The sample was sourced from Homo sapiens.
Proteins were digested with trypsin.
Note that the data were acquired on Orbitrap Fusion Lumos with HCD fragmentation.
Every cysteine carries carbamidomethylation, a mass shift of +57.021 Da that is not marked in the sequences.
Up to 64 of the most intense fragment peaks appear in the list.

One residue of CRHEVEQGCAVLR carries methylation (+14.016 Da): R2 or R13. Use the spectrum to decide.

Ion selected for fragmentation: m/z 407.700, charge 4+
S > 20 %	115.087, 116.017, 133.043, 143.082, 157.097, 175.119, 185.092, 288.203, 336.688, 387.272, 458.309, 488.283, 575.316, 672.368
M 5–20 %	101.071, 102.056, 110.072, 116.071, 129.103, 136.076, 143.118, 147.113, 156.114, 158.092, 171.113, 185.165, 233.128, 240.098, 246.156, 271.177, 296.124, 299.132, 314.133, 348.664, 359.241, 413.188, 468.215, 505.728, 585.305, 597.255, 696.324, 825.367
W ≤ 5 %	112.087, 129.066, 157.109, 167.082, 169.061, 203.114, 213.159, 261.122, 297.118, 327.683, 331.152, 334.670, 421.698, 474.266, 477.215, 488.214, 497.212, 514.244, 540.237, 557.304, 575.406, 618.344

The ions y_1 at 175.119, y_2 at 288.203 and y_4 at 458.309 fit R2 and not R13. Modified at R2: CR(me)HEVEQGCAVLR.

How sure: 90%
Matched peaks: [(101.071, "immonium Q"), (102.056, "immonium E"), (110.072, "immonium H"), (112.087, "immonium R-NH3"), (133.043, "a_1"), (157.109, "y_1-H2O"), (158.092, "y_1-NH3"), (175.119, "y_1"), (271.177, "y_2-NH3"), (288.203, "y_2"), (299.132, "b_4 2+"), (331.152, "b_2"), (348.664, "b_5 2+"), (387.272, "y_3"), (413.188, "b_6 2+"), (458.309, "y_4"), (468.215, "b_3"), (477.215, "b_7 2+"), (497.212, "b_8-NH3 2+"), (505.728, "b_8 2+"), (597.255, "b_4"), (618.344, "y_5"), (696.324, "b_5"), (825.367, "b_6")]